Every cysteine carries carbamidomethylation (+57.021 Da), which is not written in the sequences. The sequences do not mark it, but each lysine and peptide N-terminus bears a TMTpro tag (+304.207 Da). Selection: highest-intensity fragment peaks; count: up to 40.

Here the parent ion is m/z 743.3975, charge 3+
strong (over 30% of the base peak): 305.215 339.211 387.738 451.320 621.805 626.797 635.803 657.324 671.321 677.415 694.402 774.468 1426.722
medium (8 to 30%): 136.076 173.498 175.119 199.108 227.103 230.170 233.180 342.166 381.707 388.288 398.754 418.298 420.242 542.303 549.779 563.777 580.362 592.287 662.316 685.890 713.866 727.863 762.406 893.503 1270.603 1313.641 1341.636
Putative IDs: {"DRADGSGYGSALPPEK": "99%"}
Formula: C84[13C]14H156N22[15N]4O32
Precursor error: -1.0 ppm
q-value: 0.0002
Measured neutral mass: 2227.171 Da
Stretches of unproven order: R2-D4, G5-Y8
Annotated peaks: y1 +K (451.320); y2 +E (580.362); y3 +P (677.415); y3++ (339.211); y4 +P (774.468); y4++ (387.738); b1 +D (420.242); b4 +RAD (762.406); b4++ (381.707); b8++ (563.777); b9++ +G (592.287); b10 +S (1270.603); b10++ (635.803); b11 +A (1341.636); b11++ (671.321); b12++ +L (727.863); b10-H2O++ (626.797); b11-H2O++ (662.316); a11 (1313.641); PE-CO internal (199.108); PE internal (227.103); imm(Y) (136.076); cleaved tag (305.215)

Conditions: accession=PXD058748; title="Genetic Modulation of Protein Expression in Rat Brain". Sample source (organism): Rattus norvegicus. Digest: trypsin. Instrument = Orbitrap Fusion; fragmentation = HCD.